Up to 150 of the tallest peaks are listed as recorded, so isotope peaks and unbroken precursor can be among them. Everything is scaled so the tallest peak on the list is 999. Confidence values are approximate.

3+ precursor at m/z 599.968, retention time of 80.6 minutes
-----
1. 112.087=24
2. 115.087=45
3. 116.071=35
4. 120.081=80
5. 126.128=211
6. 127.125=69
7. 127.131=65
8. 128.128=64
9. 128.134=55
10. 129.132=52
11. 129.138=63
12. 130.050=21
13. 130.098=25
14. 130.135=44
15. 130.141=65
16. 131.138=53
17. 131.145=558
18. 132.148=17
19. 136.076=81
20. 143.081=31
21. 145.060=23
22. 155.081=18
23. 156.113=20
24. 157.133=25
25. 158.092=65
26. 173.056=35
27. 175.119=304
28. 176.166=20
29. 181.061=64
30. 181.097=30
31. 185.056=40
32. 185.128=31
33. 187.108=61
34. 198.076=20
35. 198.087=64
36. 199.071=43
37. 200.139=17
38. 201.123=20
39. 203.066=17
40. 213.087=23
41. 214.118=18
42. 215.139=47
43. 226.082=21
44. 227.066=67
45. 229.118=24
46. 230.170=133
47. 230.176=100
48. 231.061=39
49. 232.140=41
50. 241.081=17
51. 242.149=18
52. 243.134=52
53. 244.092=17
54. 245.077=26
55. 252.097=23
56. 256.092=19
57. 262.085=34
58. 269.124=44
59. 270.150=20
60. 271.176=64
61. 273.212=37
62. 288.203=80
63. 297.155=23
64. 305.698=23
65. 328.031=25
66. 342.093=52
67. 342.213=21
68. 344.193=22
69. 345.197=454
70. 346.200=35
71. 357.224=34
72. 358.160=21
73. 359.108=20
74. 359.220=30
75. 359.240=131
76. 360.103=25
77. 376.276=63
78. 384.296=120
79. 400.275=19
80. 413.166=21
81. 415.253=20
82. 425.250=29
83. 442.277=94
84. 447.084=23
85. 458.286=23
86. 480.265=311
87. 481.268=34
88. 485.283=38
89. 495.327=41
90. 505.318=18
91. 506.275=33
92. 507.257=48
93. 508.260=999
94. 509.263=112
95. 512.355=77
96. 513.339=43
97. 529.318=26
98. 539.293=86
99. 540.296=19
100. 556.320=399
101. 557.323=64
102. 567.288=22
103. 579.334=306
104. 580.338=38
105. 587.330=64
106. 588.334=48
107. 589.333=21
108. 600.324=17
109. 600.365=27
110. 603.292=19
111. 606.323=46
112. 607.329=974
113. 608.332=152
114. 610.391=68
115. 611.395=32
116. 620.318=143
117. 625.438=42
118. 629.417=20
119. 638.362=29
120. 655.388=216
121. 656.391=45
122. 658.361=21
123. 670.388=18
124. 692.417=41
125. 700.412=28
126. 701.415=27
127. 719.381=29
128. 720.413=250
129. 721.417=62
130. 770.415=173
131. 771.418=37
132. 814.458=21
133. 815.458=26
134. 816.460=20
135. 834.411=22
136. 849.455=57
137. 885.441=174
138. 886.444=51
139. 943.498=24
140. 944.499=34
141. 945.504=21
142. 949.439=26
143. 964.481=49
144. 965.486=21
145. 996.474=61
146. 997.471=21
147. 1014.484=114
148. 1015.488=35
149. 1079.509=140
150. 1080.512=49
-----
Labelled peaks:
  175.119 y1 +R
  288.203 y2 +I
  359.240 y3 +A
  506.275 y4 +M(+15.99)
  620.318 y5 +N
  719.381 y6 +V
  834.411 y7 +D
  949.439 y8 +D
  345.197 b1 +(+229.16)-D
  508.260 b2 +Y
  607.329 b3 +V
  720.413 b4 +I
  849.455 b5 +E
  964.481 b6 +D
  1079.509 b7 +D
  158.092 y1-NH3
  271.176 y2-NH3
  342.213 y3-NH3
  442.277 y4-CH4SO
  556.320 y5-CH4SO
  603.292 y5-NH3
  655.388 y6-CH4SO
  770.415 y7-CH4SO
  885.441 y8-CH4SO
  1014.484 y9-CH4SO
  480.265 a2
  579.334 a3
  692.417 a4
  157.133 int AI-CO
  185.128 int AI
  203.066 int DD-CO
  214.118 int VN
  215.139 int IE-CO
  227.066 int ED-H2O
  231.061 int DD
  243.134 int IE
  245.077 int ED
  262.085 int NM(+15.99)
  342.093 int EDD-H2O
  358.160 int IED
  360.103 int EDD
  112.087 immonium R-NH3
  136.076 immonium Y
  230.170 whole tag
  126.128 tag reporter
  127.125 tag reporter
  127.131 tag reporter
  128.128 tag reporter
  128.134 tag reporter
  129.132 tag reporter
  129.138 tag reporter
  130.135 tag reporter
  130.141 tag reporter
  131.138 tag reporter
  131.145 tag reporter
  132.148 tag reporter iso1
  346.200 b1 iso1
  481.268 a2 iso1
  509.263 b2 iso1
  557.323 y5-CH4SO iso1
  580.338 a3 iso1
  608.332 b3 iso1
  656.391 y6-CH4SO iso1
  721.417 b4 iso1
  771.418 y7-CH4SO iso1
  886.444 y8-CH4SO iso1
  965.486 b6 iso1
  1015.488 y9-CH4SO iso1
  1080.512 b7 iso1
Candidates, best first:
1) (+229.16)-DYVIEDDVNM(+15.99)AIR, almost certain
Mods: a TMT 6/10/11-plex tag on the N-terminus and oxidation on M10
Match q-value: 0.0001
Protein: DNA replication licensing factor MCM2 (MCM2, P49736)
Measured neutral mass: 1796.882 Da
Residues the ladder does not order: none

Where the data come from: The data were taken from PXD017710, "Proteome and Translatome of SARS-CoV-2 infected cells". The sample was prepared from Homo sapiens. Experimental condition: run type: fraction series; material: cells; fraction: 1. Protease used: trypsin. Recorded with HCD fragmentation (instrument: Q Exactive HF).